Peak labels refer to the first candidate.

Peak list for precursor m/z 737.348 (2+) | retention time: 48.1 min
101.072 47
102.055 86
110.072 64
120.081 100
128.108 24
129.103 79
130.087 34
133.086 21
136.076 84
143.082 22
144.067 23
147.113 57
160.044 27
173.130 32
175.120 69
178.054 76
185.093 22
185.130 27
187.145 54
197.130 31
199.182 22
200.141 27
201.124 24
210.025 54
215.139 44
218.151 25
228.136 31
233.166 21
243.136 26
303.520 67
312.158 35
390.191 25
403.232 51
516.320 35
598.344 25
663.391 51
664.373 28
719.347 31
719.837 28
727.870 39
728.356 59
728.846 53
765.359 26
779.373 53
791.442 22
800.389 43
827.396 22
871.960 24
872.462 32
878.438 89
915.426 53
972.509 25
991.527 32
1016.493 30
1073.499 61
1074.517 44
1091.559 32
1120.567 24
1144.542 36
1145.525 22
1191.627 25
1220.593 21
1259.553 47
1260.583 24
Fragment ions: {"175.120": "y(1)", "598.344": "y(4)", "800.389": "y(6)", "915.426": "y(7)", "1073.499": "y(9)", "1144.542": "y(10)", "1259.553": "y(11)", "215.139": "b(2)", "197.130": "b(2)-H2O", "312.158": "b(3)-H2O", "187.145": "a(2)", "728.846": "precursor-NH3 2+", "120.081": "F immonium", "136.076": "Y immonium"}
Potential peptides:
1) LTDAGTN[Deamidated]SDYFLR, probability 99%
PTMs: deamidation on N7; Monoisotopic mass: 1472.6783 Da; Bonds covered: 7 of 12; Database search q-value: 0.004; Precursor neutral mass: 1472.681 Da; Residues whose order the peaks leave open: L1-T2, G5-T6, S8-D9, Y10-L12

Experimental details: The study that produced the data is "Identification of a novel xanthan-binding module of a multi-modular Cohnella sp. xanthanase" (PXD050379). Sample source (organism): Cohnella sp. Conditions of this sample: strain: 56 VKM B-36720; genome: JAZDQE000000000; material: culture supernatant (secretome); extract: in-gel tryptic digest. Enzyme used for proteolysis: trypsin. Note that the data were acquired on Q Exactive HF with HCD fragmentation.